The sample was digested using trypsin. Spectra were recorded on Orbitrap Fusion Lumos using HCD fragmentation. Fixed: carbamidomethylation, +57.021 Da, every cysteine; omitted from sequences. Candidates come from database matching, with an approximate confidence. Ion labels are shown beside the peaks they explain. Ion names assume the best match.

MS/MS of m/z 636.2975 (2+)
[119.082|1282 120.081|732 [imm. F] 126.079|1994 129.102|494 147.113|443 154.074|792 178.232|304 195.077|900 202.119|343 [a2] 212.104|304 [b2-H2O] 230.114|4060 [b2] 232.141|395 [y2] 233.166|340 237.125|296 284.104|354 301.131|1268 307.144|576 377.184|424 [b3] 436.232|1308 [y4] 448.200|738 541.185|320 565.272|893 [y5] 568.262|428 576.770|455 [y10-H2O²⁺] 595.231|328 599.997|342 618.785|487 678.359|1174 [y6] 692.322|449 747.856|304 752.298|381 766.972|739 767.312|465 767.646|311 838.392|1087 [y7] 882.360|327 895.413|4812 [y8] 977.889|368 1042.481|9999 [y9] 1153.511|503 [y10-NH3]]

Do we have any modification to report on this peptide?
No.

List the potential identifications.
TQFGCLEGFGR, 99%

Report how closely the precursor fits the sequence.
+3.1 ppm, based on a calculated m/z of 636.2955.

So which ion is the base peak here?
Ion y9 is the peak at m/z 1042.481: the last 9 residues (FGCLEGFGR), charge 1+.

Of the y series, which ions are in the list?
y2, y4, y5, y6, y7, y8 and y9.

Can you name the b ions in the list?
b2 and b3.